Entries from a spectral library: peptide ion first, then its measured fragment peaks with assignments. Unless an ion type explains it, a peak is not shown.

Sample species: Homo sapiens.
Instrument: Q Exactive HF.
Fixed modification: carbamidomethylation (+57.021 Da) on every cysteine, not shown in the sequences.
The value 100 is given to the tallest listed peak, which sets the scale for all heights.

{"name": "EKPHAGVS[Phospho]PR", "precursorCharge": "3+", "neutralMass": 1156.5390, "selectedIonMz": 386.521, "mz": [272.172, 235.119, 175.119, 497.284, 568.322, 474.245, 401.720, 110.072, 112.087, 240.134, 337.192, 353.193, 169.097, 102.055, 440.260, 237.626, 207.124, 353.863, 705.378, 226.154, 666.295, 341.194, 595.257, 363.176, 158.092], "intensity": [100, 50, 45, 41, 38, 23, 21, 20, 20, 17, 16, 15, 12, 12, 12, 11, 9, 9, 9, 9, 9, 9, 8, 7, 7], "assignment": ["y2", "int(PH)", "y1", "y5-H3PO4", "y6-H3PO4", "b4-H2O", "y8-H3PO4 2+", "immonium H", "immonium R-NH3", "b2-H2O", "b3-H2O", "y7-H3PO4 2+", "b3-H2O 2+", "a1", "y4-H3PO4", "b4-H2O 2+", "int(PH-CO)", "precursor-H3PO4 3+", "y7-H3PO4", "int(KP)", "y6", "y3-H3PO4", "y5", "int(PHAG)", "y1-NH3"]}
Conf.: 99%

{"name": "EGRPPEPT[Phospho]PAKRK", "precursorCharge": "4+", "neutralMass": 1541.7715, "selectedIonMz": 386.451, "mz": [325.162, 422.215, 129.102, 599.398, 390.248, 341.721, 130.086, 300.202, 112.087, 199.108, 502.349, 102.055, 227.103, 682.438, 147.113, 195.113, 537.278, 324.156, 279.074, 293.159, 648.309, 209.092, 439.234], "intensity": [100, 61, 41, 25, 17, 13, 11, 10, 9, 7, 7, 7, 7, 6, 6, 6, 5, 5, 5, 4, 4, 3, 3], "assignment": ["b3-H2O", "b4-H2O", "y1-H2O", "y5", "y7-H3PO4 2+", "y6-H3PO4 2+", "y1-NH3", "y5 2+", "immonium R-NH3", "int(PE-CO)", "y4", "a1", "int(PE)", "y6-H3PO4", "y1", "int(PP)", "b5", "int(PPE)", "int(PT[Phospho])", "y7 3+", "b6-H2O", "int(PE-H2O)", "y7 2+"]}
Conf.: 99%

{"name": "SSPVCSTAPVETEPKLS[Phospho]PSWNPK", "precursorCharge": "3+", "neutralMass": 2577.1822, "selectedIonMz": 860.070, "mz": [129.102, 244.166, 728.373, 845.943, 894.932, 1135.624, 357.158, 358.209, 1055.518, 226.155, 254.113, 102.055, 1233.598, 147.113, 133.043, 1024.482, 326.171, 1105.009, 130.086, 931.979, 556.261, 616.278, 617.304, 331.106, 881.458, 147.076, 371.193, 544.285, 975.504, 343.196, 444.190, 349.118, 910.475, 485.215, 353.180, 980.975, 1104.516], "intensity": [100, 80, 64, 44, 42, 39, 38, 35, 33, 31, 30, 24, 23, 21, 20, 19, 19, 17, 17, 17, 16, 16, 16, 16, 15, 14, 13, 13, 12, 12, 11, 11, 11, 10, 10, 10, 9], "assignment": ["y1-H2O", "y2", "y6", "y15-H3PO4 2+", "y15 2+", "y10-H3PO4", "int(PVC)", "y3", "y19-H3PO4 2+", "y2-H2O", "b3-H2O", "immonium E", "y10", "y1", "immonium C(cam)", "y18 2+", "int(PVE)", "y19 2+ M+1", "y1-NH3", "y17-H3PO4 2+", "int(PVETE)", "int(PVCSTA)", "y10 2+", "int(CST-H2O)", "y16-H3PO4 2+", "a2", "b4", "y4", "y18-H3PO4 2+", "a4", "int(SPVC)", "int(CST)", "y8-H3PO4", "int(PSWN)", "b4-H2O", "y17 2+", "y19 2+"]}
Conf.: 99%